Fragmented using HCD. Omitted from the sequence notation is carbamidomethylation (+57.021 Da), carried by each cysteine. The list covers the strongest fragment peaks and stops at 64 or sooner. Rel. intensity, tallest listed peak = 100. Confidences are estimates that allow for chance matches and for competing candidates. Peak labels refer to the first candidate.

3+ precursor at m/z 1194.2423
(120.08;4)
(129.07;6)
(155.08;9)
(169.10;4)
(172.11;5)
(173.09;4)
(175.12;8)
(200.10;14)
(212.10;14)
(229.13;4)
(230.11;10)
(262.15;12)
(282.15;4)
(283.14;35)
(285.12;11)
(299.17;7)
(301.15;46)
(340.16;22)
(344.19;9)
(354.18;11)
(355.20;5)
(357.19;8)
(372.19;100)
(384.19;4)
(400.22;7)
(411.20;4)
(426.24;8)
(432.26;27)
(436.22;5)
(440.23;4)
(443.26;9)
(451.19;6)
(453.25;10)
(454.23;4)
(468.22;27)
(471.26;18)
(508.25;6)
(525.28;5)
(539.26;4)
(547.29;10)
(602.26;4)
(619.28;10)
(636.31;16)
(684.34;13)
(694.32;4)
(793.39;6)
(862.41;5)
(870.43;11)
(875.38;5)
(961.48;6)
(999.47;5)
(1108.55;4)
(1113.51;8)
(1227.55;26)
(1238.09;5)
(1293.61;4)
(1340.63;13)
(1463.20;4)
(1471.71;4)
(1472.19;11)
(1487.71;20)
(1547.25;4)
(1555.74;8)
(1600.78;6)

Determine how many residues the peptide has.
Residue count: 31.

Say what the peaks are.
- 175.12: y1 +R
- 262.15: y2 +S
- 432.26: y4 +AV
- 547.29: y5 +D
- 684.34: y6 +H
- 870.43: y7 +W
- 999.47: y8 +E
- 1113.51: y9 +N
- 1227.55: y10 +N
- 1340.63: y11 +I
- 1487.71: y12 +F
- 1600.78: y13 +I
- 1238.09: y20²⁺
- 1555.74: y26²⁺
- 173.09: b2 +AT
- 301.15: b3 +Q
- 372.19: b4 +A
- 471.26: b5 +V
- 344.19: y3-NH3
- 172.11: y3-H2O²⁺
- 1293.61: y21-NH3²⁺
- 155.08: b2-H2O
- 283.14: b3-H2O
- 354.18: b4-H2O
- 453.25: b5-H2O
- 454.23: b5-NH3
- 961.48: b10-NH3
- 443.26: a5
- 169.10: int(PA)
- 200.10: int(QA)
- 212.10: int(PN)
- 230.11: int(TQ)
- 299.17: int(QAV)
- 340.16: int(PNQ)
- 400.22: int(TQAV)
- 411.20: int(APNQ)
- 468.22: int(PNQQ)
- 508.25: int(PAPNQ)
- 636.31: int(PAPNQQ)
- 120.08: immonium F

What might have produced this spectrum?
ATQAVPAPNQQPEVFCNQIFINNEWHDAVSR (0.99)

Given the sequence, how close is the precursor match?
Computed m/z 1194.2391, giving +2.7 ppm error.

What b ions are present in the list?
b2, b3, b4 and b5.

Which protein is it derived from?
Aldehyde dehydrogenase, mitochondrial (ALDH2, P05091), residues 21 to 51.

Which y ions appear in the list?
y1, y2, y4, y5, y6, y7, y8, y9, y10, y11, y12, y13, y20 and y26.